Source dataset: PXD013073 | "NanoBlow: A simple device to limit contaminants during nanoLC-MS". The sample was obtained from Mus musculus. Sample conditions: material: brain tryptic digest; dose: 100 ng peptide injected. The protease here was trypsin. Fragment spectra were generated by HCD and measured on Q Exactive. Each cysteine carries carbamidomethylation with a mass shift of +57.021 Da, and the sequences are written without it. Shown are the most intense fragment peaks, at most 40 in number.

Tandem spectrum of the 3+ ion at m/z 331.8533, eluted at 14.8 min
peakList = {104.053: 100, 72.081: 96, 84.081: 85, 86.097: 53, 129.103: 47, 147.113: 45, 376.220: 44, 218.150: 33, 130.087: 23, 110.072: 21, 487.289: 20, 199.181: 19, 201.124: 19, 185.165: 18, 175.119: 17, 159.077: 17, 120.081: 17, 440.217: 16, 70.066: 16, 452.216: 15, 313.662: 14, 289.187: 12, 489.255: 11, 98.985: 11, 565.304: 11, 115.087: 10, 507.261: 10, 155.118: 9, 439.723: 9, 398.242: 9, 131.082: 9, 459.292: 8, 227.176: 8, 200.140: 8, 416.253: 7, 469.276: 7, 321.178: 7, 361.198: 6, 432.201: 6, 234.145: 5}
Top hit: KLSSAMSAAK, 0.99
Chemical formula: C41H76N12O14S
Mass error: +5.6 ppm
Intensity explained: 63%
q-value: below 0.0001
From protein: Malate dehydrogenase, cytoplasmic (Mdh1, P14152)
Species: Mus musculus
Neutral mass: 992.538 Da
Peak annotations: [(84.081, "immonium K-NH3"), (86.097, "immonium L/I"), (104.053, "immonium M"), (129.103, "y1-H2O"), (130.087, "y1-NH3"), (131.082, "internal-SA-CO"), (147.113, "y1"), (159.077, "internal-SA"), (200.140, "y2-H2O"), (201.124, "y2-NH3"), (218.150, "y2"), (289.187, "y3"), (376.220, "y4"), (398.242, "b4-H2O"), (416.253, "b4"), (459.292, "a5"), (469.276, "b5-H2O"), (487.289, "b5"), (489.255, "y5-H2O"), (507.261, "y5")]